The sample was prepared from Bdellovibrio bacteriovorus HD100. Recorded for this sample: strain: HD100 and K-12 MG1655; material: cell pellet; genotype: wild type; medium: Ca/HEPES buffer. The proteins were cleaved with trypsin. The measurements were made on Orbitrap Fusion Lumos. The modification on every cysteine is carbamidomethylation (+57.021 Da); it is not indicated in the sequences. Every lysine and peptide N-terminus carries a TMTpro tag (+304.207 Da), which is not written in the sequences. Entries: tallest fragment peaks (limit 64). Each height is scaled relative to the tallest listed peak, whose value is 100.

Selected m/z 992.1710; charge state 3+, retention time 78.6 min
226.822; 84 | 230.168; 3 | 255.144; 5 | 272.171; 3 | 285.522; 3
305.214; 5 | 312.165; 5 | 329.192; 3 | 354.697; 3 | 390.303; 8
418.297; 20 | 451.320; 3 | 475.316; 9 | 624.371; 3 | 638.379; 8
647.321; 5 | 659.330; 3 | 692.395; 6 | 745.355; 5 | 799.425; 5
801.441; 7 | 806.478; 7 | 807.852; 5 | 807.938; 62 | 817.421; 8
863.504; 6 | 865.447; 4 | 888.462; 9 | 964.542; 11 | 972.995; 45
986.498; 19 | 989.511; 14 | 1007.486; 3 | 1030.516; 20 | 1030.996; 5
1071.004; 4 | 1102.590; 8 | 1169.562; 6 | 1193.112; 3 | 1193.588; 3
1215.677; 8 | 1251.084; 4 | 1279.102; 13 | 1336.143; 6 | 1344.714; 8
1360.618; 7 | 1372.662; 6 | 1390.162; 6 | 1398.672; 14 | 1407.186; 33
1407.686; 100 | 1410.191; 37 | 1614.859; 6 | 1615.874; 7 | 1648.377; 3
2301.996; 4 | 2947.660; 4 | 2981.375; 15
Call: LGYYNDTNDNRELLTAGLGFNGPR
Confidence in the match: 99%
PTMs: only the fixed ones
Formula: C124[13C]7H201N35[15N]2O42
Monoisotopic mass: 2973.4905 Da
Explained intensity: 46%
From protein: Transporter (Bd3770, Q6MGZ4)
Residues whose order the peaks leave open: N5-D6, T7-N8, N10-R11, G17-L18, F20-N21, P23-R24
Fragment annotation: 272.171 [y2] | 329.192 [y3] | 647.321 [y6] | 817.421 [y8] | 888.462 [y9] | 989.511 [y10] | 1102.590 [y11] | 1215.677 [y12] | 1344.714 [y13] | 1614.859 [y15] | 807.938 [y15 2+] | 865.447 [y16 2+] | 972.995 [y18 2+] | 1279.102 [y23 2+] | 418.297 [b1] | 475.316 [b2] | 638.379 [b3] | 801.441 [b4] | 1030.516 [b6] | 1360.618 [b9] | 1193.112 [b19 2+] | 255.144 [y2-NH3] | 312.165 [y3-NH3] | 799.425 [y15-NH3 2+] | 1071.004 [b16-NH3 2+] | 390.303 [a1] | 986.498 [prec-NH3 3+] | 305.214 [tag ion] | 1615.874 [y15 13C]